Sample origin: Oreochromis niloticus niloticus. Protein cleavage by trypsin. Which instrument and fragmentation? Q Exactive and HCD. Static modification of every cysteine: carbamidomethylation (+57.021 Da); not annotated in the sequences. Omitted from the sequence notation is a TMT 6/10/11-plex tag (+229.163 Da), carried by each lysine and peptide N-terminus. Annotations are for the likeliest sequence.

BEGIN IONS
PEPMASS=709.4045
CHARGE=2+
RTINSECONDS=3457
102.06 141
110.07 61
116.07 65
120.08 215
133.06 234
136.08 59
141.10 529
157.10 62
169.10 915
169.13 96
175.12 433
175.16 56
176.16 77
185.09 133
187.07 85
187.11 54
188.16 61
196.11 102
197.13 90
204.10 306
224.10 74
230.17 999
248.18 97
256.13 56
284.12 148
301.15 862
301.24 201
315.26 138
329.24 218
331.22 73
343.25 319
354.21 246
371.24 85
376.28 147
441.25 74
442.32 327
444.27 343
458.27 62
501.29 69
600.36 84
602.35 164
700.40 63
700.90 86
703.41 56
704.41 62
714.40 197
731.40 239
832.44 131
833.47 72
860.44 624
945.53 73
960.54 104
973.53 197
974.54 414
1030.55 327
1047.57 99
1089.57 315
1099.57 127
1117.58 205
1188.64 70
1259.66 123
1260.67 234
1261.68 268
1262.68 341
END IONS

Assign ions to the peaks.
F immonium = 120.08; y1 = 175.12; tag ion = 230.17; a1 = 301.24; b1 = 329.24; y3-17 = 354.21; y3 = 371.24; y4-17 = 441.25; b2 = 444.27; y4 = 458.27; b3 = 501.29; b4 = 600.36; parent-18^2+ = 700.40; parent-17^2+ = 700.90; y6 = 704.41; b5 = 714.40; b7 = 960.54; y9 = 974.54; b8-17 = 1030.55; b8 = 1047.57; y10 = 1089.57

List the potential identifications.
1) VDGVNFVSPVR (0.99)

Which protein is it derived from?
Dipeptidyl peptidase 1 (CTSC, I3JC51), residues 235 to 245.

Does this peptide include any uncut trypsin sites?
No missed cleavages.

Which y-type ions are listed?
y1, y3, y4, y6, y9 and y10.